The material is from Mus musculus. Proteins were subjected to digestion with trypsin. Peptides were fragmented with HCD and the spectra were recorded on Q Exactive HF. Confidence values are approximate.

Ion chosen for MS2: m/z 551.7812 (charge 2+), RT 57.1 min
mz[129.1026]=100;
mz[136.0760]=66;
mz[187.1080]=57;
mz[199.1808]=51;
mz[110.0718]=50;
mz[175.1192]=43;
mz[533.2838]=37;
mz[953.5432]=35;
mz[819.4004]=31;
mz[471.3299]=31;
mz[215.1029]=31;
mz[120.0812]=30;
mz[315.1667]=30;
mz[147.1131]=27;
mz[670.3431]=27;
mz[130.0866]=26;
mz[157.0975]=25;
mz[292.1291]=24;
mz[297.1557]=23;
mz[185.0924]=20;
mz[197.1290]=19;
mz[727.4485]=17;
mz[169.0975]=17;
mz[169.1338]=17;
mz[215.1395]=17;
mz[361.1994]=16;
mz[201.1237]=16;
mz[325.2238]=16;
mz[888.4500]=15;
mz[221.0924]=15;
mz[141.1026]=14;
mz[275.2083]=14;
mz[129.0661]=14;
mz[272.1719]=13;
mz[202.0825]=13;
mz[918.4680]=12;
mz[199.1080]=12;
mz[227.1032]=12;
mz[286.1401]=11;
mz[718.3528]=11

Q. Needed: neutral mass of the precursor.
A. (m/z − 1.00728) × 2 = 1101.548 Da.

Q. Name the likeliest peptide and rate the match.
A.
1. SPVTVEEWR - 0.99

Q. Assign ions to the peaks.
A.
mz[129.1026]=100 n/a;
mz[136.0760]=66 n/a;
mz[187.1080]=57 n/a;
mz[199.1808]=51 n/a;
mz[110.0718]=50 n/a;
mz[175.1192]=43 y1;
mz[533.2838]=37 n/a;
mz[953.5432]=35 n/a;
mz[819.4004]=31 y6;
mz[471.3299]=31 n/a;
mz[215.1029]=31 n/a;
mz[120.0812]=30 n/a;
mz[315.1667]=30 n/a;
mz[147.1131]=27 n/a;
mz[670.3431]=27 n/a;
mz[130.0866]=26 n/a;
mz[157.0975]=25 a2;
mz[292.1291]=24 n/a;
mz[297.1557]=23 n/a;
mz[185.0924]=20 b2;
mz[197.1290]=19 n/a;
mz[727.4485]=17 n/a;
mz[169.0975]=17 n/a;
mz[169.1338]=17 n/a;
mz[215.1395]=17 n/a;
mz[361.1994]=16 y2;
mz[201.1237]=16 n/a;
mz[325.2238]=16 n/a;
mz[888.4500]=15 n/a;
mz[221.0924]=15 n/a;
mz[141.1026]=14 n/a;
mz[275.2083]=14 n/a;
mz[129.0661]=14 n/a;
mz[272.1719]=13 n/a;
mz[202.0825]=13 n/a;
mz[918.4680]=12 y7;
mz[199.1080]=12 n/a;
mz[227.1032]=12 n/a;
mz[286.1401]=11 n/a;
mz[718.3528]=11 y5

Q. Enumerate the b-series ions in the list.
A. b2.